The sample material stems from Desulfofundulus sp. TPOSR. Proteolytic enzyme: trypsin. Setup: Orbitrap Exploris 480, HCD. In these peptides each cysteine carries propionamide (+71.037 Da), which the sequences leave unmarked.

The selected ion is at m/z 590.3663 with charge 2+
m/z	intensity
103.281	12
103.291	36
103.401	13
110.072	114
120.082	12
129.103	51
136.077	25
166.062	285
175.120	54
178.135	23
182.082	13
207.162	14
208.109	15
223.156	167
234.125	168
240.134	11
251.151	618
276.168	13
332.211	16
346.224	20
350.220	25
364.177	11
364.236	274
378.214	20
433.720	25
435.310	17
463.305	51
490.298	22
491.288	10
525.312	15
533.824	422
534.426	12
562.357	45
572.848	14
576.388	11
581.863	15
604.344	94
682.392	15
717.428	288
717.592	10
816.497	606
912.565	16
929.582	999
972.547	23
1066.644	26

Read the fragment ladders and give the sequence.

The precursor ion at m/z 590.3663 carries charge 2+, so its neutral mass is 1178.718 Da.

For the y series, read from the C-terminus and start from water plus a proton (19.018):
y1 175.120: +156.102 = R
y2 276.168: +101.048 = T
y4 490.298: +214.130 = a mass that would fit L/I + T
y5 604.344: +114.046 = N
y6 717.428: +113.084 = L/I
y7 816.497: +99.069 = V
y8 929.582: +113.085 = L/I
y9 1066.644: +137.062 = H
MH+ exceeds the last y ion by 113.08, corresponding to L/I

From a start of one proton (1.007), the b ions read from the N-terminal end:
b2 251.151: +250.144 = a mass that would fit H + L/I
b3 364.236: +113.085 = L/I
b4 463.305: +99.069 = V
b5 576.388: +113.083 = L/I

Reading, N- to C-terminus: LHLVLN[214.130 Da]TR (unresolved stretches are given as masses). Each L may be isoleucine.

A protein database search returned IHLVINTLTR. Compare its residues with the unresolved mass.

- TL: calculated 214.132, observed 214.130
The peptide's calculated mass is 1178.714 Da.

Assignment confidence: very strong, 99%
Annotated peaks: 110.072 = immonium H | 175.120 = y1 | 223.156 = a2 | 251.151 = b2 | 276.168 = y2 | 346.224 = b3-H2O | 350.220 = internal-HLV | 364.236 = b3 | 435.310 = a4 | 463.305 = b4 | 490.298 = y4 | 525.312 = y9-NH3^2+ | 533.824 = y9^2+ | 576.388 = b5 | 604.344 = y5 | 717.428 = y6 | 816.497 = y7 | 929.582 = y8 | 1066.644 = y9